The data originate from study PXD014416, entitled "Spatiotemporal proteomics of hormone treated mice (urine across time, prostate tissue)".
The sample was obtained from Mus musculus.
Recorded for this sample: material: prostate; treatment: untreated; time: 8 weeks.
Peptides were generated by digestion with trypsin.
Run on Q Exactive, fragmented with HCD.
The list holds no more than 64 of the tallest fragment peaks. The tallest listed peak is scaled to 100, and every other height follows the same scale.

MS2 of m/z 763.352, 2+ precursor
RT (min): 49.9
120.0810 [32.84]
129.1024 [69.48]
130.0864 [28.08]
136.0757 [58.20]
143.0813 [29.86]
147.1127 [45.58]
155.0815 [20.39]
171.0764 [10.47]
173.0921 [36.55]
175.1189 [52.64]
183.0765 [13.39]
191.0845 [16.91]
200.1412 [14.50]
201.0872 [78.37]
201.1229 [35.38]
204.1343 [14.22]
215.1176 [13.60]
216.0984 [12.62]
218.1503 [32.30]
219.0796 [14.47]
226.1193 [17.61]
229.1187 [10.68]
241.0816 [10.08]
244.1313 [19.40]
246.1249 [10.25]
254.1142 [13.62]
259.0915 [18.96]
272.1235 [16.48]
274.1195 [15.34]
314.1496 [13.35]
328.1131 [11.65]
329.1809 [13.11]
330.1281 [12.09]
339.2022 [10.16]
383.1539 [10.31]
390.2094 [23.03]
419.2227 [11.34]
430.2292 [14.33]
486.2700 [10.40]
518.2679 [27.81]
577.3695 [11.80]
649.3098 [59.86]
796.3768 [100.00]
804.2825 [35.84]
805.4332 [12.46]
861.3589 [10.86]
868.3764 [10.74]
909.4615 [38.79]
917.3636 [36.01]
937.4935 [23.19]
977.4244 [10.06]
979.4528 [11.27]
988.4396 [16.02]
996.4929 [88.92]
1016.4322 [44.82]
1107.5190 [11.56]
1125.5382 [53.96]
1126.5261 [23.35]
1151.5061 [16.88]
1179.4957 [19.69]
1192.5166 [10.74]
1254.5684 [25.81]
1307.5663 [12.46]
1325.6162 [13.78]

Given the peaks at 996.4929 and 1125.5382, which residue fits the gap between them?
The gap equals 129.0453 and corresponds to glutamate (E), which has a residue mass of 129.0426.

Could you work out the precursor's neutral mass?
1524.689 Da, found by subtracting 1.00728 from the m/z and multiplying the difference by 2.

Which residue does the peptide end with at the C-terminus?
R, arginine.

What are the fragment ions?
120.0810 is F immonium; 143.0813 is internal-AA; 173.0921 is a2; 175.1189 is y1; 183.0765 is b2-18; 201.0872 is b2; 201.1229 is internal-SL; 216.0984 is internal-QS; 241.0816 is internal-EE-18; 244.1313 is a3; 254.1142 is b3-18; 259.0915 is internal-EE; 272.1235 is b3; 330.1281 is internal-AEE; 383.1539 is b4-18; 390.2094 is y3; 518.2679 is y4; 649.3098 is y5; 796.3768 is y6; 909.4615 is y7; 996.4929 is y8; 1107.5190 is y9-18; 1125.5382 is y9; 1254.5684 is y10; 1325.6162 is y11

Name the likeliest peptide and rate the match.
EAAEESLFMQSQR
ID confidence: very strong

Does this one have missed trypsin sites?
No, none.

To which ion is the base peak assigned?
What appears at m/z 796.3768 is y6, namely the last 6 residues (FMQSQR), charge 1+.

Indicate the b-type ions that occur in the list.
b2 and b3.